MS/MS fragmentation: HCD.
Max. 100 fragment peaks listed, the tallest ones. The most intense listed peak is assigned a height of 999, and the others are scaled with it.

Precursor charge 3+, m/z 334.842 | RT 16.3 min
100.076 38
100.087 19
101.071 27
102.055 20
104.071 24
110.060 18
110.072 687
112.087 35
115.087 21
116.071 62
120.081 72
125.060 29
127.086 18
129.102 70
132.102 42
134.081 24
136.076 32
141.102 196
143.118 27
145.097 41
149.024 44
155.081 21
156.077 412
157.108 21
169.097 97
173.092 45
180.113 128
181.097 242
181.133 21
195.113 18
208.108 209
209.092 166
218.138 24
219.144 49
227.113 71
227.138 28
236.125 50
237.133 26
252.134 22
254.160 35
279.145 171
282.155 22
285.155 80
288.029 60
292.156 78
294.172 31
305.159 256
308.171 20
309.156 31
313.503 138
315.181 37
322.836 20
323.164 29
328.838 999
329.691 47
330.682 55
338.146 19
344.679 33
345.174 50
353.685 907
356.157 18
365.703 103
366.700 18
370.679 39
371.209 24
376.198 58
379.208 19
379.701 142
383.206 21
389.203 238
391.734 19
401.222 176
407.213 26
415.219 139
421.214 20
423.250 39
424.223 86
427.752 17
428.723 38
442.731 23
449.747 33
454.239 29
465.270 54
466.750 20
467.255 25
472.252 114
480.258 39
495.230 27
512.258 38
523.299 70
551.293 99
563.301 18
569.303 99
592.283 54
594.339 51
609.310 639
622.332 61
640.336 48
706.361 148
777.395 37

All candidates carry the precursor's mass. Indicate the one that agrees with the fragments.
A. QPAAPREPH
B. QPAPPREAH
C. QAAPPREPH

B, i.e. QPAPPREAH. The counts of b and y ions that match are 6 for A, 11 for B and 3 for C.

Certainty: high
Assigned peaks: a1 = 101.07; immonium E = 102.06; immonium H = 110.07; immonium R-NH3 = 112.09; PA-CO internal = 141.10; y1 = 156.08; PA internal = 169.10; PP internal = 195.11; b2-H2O = 208.11; b2-NH3 = 209.09; y2 = 227.11; y6^3+ = 236.13; PR internal = 254.16; b3-H2O = 279.15; y8^3+ = 292.16; y5^2+ = 305.16; b6-H2O^2+ = 315.18; precursor-H2O^3+ = 328.84; y3-H2O = 338.15; y6-H2O^2+ = 344.68; y6-NH3^2+ = 345.17; y6^2+ = 353.69; y3 = 356.16; b4-H2O = 376.20; b7-H2O^2+ = 379.70; PRE internal = 383.21; y7^2+ = 389.20; b8-H2O^2+ = 415.22; b8^2+ = 424.22; y8-H2O^2+ = 428.72; PREA internal = 454.24; PPRE internal = 480.26; y4-NH3 = 495.23; y4 = 512.26; PPREA internal = 551.29; y5-NH3 = 592.28; y5 = 609.31; y6 = 706.36; y7 = 777.40